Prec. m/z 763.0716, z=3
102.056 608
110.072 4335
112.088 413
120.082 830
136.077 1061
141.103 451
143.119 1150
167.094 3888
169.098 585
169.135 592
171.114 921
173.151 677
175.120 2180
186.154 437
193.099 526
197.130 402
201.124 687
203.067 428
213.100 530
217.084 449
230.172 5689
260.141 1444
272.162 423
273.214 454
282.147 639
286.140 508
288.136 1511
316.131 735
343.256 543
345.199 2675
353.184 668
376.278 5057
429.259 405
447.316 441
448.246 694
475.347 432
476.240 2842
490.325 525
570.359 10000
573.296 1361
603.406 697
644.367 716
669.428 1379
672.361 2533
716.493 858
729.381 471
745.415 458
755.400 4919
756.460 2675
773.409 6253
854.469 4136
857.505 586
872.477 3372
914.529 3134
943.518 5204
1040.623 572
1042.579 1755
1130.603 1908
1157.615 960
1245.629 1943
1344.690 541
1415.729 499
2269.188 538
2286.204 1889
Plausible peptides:
1. [+229.1629]-DMPVTVAVDSEGTSVH[+57.0215]K[+229.1629] (strong, 90%)
Chemical formula: C92[13C]8H165N23[15N]2O33S
Theoretical neutral mass: 2286.1931 Da
Mass error: -0.1 ppm
Matched intensity: 77%
Residues whose order the peaks leave open: S10-E11
Peak assignments: imm(E) = 102.056 | imm(H) = 110.072 | internal VA-CO = 143.119 | internal PV-CO = 169.135 | internal VA = 171.114 | internal PV = 197.130 | internal VT = 201.124 | internal DS = 203.067 | internal SE = 217.084 | whole tag = 230.172 | internal TVA = 272.162 | internal AVD = 286.140 | b1 = 345.199 | y1 = 376.278 | y5^2 = 429.259 | a2 = 448.246 | b2 = 476.240 | y2 = 570.359 | b3 = 573.296 | a4 = 644.367 | y3 = 669.428 | b4 = 672.361 | a5 = 745.415 | b5-H2O = 755.400 | y4 = 756.460 | b5 = 773.409 | b6-H2O = 854.469 | y5 = 857.505 | b6 = 872.477 | y6 = 914.529 | b7 = 943.518 | b8 = 1042.579 | y8 = 1130.603 | b9 = 1157.615 | y9 = 1245.629 | y10 = 1344.690 | y11 = 1415.729

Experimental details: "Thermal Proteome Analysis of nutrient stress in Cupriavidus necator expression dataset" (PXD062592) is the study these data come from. Derived from Cupriavidus necator H16. Digested with trypsin. The instrument used was Q Exactive. These are deconvoluted peaks, so an ion of higher charge, the precursor included, can appear at its 1+ m/z.